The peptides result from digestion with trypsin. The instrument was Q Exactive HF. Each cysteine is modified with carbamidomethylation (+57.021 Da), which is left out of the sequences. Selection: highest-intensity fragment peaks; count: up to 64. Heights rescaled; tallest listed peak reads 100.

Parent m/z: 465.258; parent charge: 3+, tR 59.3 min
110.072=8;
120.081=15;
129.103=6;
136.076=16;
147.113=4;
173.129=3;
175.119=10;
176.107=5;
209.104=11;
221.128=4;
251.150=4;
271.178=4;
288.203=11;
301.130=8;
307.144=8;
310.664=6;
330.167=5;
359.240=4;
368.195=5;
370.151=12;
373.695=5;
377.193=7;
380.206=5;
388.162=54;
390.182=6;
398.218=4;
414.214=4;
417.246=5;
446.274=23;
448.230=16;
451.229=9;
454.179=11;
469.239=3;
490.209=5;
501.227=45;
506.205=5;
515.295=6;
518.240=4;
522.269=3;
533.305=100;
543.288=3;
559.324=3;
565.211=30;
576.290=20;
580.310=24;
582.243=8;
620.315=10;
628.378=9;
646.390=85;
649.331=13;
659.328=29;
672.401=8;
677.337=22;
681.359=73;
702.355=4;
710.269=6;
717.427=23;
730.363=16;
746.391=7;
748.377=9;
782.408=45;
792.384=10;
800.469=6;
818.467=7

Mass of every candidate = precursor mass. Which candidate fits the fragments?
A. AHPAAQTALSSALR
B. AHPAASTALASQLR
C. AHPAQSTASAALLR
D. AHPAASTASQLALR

AHPAAQTALSSALR, candidate A. b and y ions matched: 14 for A, 5 for B, 4 for C and 6 for D.

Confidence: 0.99
Ion assignments: y1 (175.119), y2 (288.203), y3 (359.240), y4 (446.274), y5 (533.305), y6 (646.390), y7 (717.427), y8 (818.467), b2 (209.104), b4 (377.193), b5 (448.230), b6 (576.290), b7 (677.337), b8 (748.377), y2-NH3 (271.178), y5-H2O (515.295), y6-H2O (628.378), y8-H2O (800.469), b7-H2O (659.328), b7-H2O++ (330.167), b8-H2O (730.363), int. PAAQ (368.195), int. PAAQT (469.239), H immonium (110.072)